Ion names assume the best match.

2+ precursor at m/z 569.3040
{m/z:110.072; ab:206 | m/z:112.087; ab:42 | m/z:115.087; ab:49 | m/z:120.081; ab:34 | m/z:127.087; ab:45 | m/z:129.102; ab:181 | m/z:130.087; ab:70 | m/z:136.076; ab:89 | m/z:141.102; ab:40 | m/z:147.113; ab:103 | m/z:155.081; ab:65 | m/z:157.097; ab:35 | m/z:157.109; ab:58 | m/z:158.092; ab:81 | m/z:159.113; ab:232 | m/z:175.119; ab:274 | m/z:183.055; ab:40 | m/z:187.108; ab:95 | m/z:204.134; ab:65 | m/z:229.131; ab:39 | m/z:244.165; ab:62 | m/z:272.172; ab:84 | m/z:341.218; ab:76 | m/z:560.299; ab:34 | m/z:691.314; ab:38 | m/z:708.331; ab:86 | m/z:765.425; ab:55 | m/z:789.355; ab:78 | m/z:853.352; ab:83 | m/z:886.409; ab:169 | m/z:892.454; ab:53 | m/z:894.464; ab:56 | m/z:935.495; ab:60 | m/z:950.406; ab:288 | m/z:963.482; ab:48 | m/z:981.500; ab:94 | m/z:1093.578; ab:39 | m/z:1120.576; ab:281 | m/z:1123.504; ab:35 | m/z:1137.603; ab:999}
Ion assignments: y1 +R at 175.119 | y7 at 765.425 | y8 +E at 894.464 | y9 +S at 981.500 | b6 at 708.331 | b8 +IA at 892.454 | b9 +A at 963.482 | y1-18 at 157.109 | y1-17 at 158.092 | y2-17 at 229.131 | a9 at 935.495 | precursor-18^2+ at 560.299 | precursor at 1137.603 | immonium R-17 at 112.087 | immonium Y at 136.076
Candidate: RSEYATIAAR - 0.99
PTMs: none; Cleavages seen: 6 of 9; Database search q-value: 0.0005; Precursor neutral mass: 1136.593 Da

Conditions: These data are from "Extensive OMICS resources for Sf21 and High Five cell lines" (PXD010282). The study's record names Spodoptera frugiperda and Trichoplusia ni. For digestion, trypsin was used. These are deconvoluted peaks, so an ion of higher charge, the precursor included, can appear at its 1+ m/z.